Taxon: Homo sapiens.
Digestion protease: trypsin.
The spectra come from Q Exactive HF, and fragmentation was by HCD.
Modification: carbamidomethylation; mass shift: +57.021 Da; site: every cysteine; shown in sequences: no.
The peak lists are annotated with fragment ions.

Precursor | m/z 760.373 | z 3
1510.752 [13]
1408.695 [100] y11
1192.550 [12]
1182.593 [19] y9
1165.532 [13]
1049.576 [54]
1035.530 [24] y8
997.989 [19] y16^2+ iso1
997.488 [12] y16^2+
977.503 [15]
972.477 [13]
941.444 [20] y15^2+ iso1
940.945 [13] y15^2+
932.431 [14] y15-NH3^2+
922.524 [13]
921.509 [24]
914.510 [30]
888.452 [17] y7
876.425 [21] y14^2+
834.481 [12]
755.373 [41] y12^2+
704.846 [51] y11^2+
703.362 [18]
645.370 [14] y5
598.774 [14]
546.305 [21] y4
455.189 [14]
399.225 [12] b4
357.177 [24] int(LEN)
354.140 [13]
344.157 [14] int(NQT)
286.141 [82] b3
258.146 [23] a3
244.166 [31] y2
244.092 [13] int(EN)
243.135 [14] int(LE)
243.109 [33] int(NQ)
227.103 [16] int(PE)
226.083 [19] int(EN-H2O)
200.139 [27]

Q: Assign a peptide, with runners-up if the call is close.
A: DGLLENQTPEFFQDVCK[+14.0157]PK
P(correct): 90%
Competing matches: n/a

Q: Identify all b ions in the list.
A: b3 and b4.

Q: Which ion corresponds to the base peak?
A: m/z 1408.695 is labelled y11, which refers to the last 11 residues (PEFFQDVCKPK), charge 1+.

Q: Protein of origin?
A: Fatty acid synthase (FASN, P49327), residues 1977 to 1995.